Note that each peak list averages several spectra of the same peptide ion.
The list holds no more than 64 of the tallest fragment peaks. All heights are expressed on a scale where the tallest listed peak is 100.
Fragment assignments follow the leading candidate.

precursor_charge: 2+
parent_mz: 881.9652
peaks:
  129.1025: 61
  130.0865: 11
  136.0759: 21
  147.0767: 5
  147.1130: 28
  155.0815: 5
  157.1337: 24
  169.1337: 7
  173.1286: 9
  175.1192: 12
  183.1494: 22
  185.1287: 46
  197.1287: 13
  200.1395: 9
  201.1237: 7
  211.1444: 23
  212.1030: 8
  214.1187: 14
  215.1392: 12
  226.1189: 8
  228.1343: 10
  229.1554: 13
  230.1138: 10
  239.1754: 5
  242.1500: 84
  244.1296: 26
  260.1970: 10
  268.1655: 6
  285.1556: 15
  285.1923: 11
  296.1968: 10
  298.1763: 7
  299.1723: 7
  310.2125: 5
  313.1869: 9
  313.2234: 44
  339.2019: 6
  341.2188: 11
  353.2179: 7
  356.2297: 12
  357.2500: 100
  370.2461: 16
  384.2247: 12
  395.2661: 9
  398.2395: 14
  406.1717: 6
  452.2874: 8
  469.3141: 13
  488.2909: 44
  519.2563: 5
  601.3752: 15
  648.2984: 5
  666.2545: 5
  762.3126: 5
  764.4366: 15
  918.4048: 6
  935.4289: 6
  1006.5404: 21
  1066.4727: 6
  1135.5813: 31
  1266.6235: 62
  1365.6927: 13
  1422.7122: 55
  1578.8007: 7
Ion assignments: 147.1130 y1, 260.1970 y2, 357.2500 y3, 488.2909 y4, 601.3752 y5, 764.4366 y6, 1006.5404 y8, 1135.5813 y9, 1266.6235 y10, 1365.6927 y11, 1422.7122 y12, 1578.8007 y14, 185.1287 b2, 242.1500 b3, 341.2188 b4, 398.2395 b5, 129.1025 y1-H2O, 130.0865 y1-NH3, 157.1337 a2, 313.2234 a4, 370.2461 a5, 183.1494 int PL-CO, 211.1444 int PL, 214.1187 int GVG, 228.1343 int AGV, 285.1556 int AGVG, 313.1869 int GVGV, 406.1717 int NQY, 519.2563 int NQYL, 136.0759 immonium Y
Plausible peptides:
#1 LAGVGVMENQYLMPLK, probability 0.99
Elemental formula: C79H131N19O22S2
Protein match: Protein YfdX (yfdX, P76520)
Position in protein: 154-169
Order not fixed by the main ion series: L1-A2, N9-Q10

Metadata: The sample is from Escherichia coli. These are HCD spectra.